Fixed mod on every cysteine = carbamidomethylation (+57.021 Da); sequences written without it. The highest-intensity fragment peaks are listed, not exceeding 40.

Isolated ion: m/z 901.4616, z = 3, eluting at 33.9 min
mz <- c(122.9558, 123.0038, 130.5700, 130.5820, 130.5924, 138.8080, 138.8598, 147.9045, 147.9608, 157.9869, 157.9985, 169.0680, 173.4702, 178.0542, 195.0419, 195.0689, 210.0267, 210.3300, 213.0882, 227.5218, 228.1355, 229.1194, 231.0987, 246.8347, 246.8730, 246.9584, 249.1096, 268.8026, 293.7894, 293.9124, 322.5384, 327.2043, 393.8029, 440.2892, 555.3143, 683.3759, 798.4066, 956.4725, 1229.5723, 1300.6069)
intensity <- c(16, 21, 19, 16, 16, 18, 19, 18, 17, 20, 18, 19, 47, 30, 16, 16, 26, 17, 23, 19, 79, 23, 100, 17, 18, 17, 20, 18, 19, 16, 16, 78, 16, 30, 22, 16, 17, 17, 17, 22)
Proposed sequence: VQVIDQDSATGDALTGATASNIILVET - fairly high
Mods: none
Molecular formula: C114H192N30O45
Precursor error: -1.0 ppm
Bonds covered: 10 of 26
Specificity: one end was not made by the enzyme
Order taken from the database: V1-Q2, S8-A9, T10-D12, L14-V25, E26-T27
Labelled peaks: 249.1096: y2 | 228.1355: b2 | 327.2043: b3 | 440.2892: b4 | 555.3143: b5 | 683.3759: b6 | 798.4066: b7 | 956.4725: b9 | 1229.5723: b12 | 1300.6069: b13 | 231.0987: y2-H2O | 229.1194: internal ID

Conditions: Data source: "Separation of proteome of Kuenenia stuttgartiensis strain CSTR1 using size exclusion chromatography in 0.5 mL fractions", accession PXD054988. Sample origin: Candidatus Kuenenia stuttgartensis. Conditions of this sample: run type: fraction series; strain: CSTR1; material: cell extract; extract: size exclusion fraction F4 (0.5 mL); fraction: F4. The enzyme used for digestion was trypsin. Instrument = Orbitrap Fusion; fragmentation = HCD.